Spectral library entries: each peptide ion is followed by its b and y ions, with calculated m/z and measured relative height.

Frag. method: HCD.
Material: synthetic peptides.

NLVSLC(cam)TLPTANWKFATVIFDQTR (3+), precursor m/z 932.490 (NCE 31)
(175.12 12) y1
(228.13 100) b2
(327.20 75) b3
(404.23 38) y3
(414.23 8) b4
(519.25 14) y4
(663.36 7) y11²⁺
(666.32 22) y5
(779.40 27) y6
(848.94 6) y14²⁺
(878.47 14) y7
(947.99 100) y16²⁺
(979.52 28) y8
(1004.54 19) y17²⁺
(1050.56 36) y9
(1055.06 14) y18²⁺
(1135.08 29) y19²⁺
(1191.62 11) y20²⁺
(1197.63 57) y10
(1235.13 28) y21²⁺
(1284.66 12) b12
(1325.72 24) y11
(1511.80 11) y12
(1625.84 8) y13
(1696.88 5) y14
(1797.93 5) y15
(1894.98 22) y16

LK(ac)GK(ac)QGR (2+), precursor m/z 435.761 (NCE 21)
(175.12 1) y1
(232.14 5) y2
(284.20 47) b2
(341.22 3) b3
(360.20 6) y3
(379.22 36) y6²⁺
(511.32 3) b4
(530.30 4) y4
(587.33 100) y5
(639.38 2) b5
(757.43 8) y6

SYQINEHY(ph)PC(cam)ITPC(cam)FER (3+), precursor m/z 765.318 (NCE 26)
(175.12 9) y1
(251.10 15) b2
(354.66 34) y5²⁺
(379.16 25) b3
(405.18 20) y6²⁺
(492.25 4) b4
(590.27 20) y9²⁺
(611.26 3) y4
(686.76 12) b10²⁺
(708.31 100) y5
(743.30 3) b11²⁺
(780.31 12) y11²⁺
(793.82 21) b12²⁺
(809.36 46) y6
(844.83 4) y12²⁺
(901.85 60) y13²⁺
(922.45 13) y7
(958.40 92) y14²⁺
(1022.43 21) y15²⁺
(1082.48 3) y8
(1115.42 10) b8
(1179.53 15) y9
(1372.50 4) b10

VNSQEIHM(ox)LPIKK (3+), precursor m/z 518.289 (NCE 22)
(147.11 4) y1
(214.12 24) b2
(301.15 2) b3
(485.34 2) y4
(498.31 6) y8²⁺
(562.83 8) y9²⁺
(626.86 6) y10²⁺
(670.37 100) y11²⁺
(727.40 61) y12²⁺

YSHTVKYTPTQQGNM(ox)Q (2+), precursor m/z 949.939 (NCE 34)
(147.08 14) y1
(294.11 70) y2
(388.16 71) b3
(408.15 12) y3
(489.21 100) b4
(588.28 73) b5
(593.23 19) y5
(716.37 26) b6
(803.39 13) b14²⁺
(879.44 62) b7
(919.39 39) y8
(980.48 96) b8
(1178.58 11) b10
(1306.64 34) b11
(1434.70 21) b12
(1605.77 15) b14

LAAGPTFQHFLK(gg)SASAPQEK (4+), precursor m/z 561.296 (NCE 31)
(147.11 10) y1
(185.13 100) b2
(251.14 3) y4²⁺
(256.17 9) b3
(276.16 8) y2
(313.19 4) b4
(330.17 5) y6²⁺
(486.26 4) y12³⁺
(501.27 88) y4
(530.28 25) y9²⁺
(572.30 30) y5
(586.82 12) y10²⁺
(592.32 3) b11²⁺
(644.00 61) y16³⁺
(656.34 7) b18³⁺
(659.34 84) y6
(660.35 34) y11²⁺
(663.01 23) y17³⁺
(686.68 13) y18³⁺
(699.36 6) b19³⁺
(710.36 7) y19³⁺
(713.39 6) b12²⁺
(728.88 20) y12²⁺
(730.37 41) y7
(792.42 3) b14²⁺
(792.91 12) y13²⁺
(817.41 80) y8
(866.44 31) y14²⁺
(871.45 10) b16²⁺
(916.97 27) y15²⁺
(965.49 16) y16²⁺
(994.01 15) y17²⁺
(1059.54 14) y9
(1070.54 5) b10
(1172.63 3) y10

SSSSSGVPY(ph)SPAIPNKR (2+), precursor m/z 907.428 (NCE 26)
(175.12 2) y1
(493.19 4) b6
(514.31 32) y4
(592.26 14) b7
(611.80 42) y10²⁺
(627.39 5) y5
(661.34 5) y11²⁺
(689.85 4) y12²⁺
(733.36 4) y13²⁺
(776.88 3) y14²⁺
(795.48 8) y7
(820.40 6) y15²⁺
(882.52 5) y8
(932.34 2) b9
(1019.37 2) b10
(1125.55 2) y9
(1187.46 3) b12
(1222.60 100) y10
(1300.55 9) b13
(1321.67 2) y11
(1378.69 3) y12
(1465.72 1) y13

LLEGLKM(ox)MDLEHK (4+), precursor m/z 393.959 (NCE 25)
(142.59 2) y2²⁺
(147.11 15) y1
(207.11 3) y3²⁺
(227.18 22) b2
(263.65 24) y4²⁺
(284.17 24) y2
(321.17 2) y5²⁺
(406.54 7) y10³⁺
(413.21 14) y3
(449.55 12) y11³⁺
(460.20 3) y7²⁺
(487.25 56) y12³⁺
(524.25 21) y8²⁺
(526.30 24) y4
(580.79 8) y9²⁺
(609.30 100) y10²⁺
(641.33 16) y5
(673.83 59) y11²⁺
(772.37 8) y6
(919.40 10) y7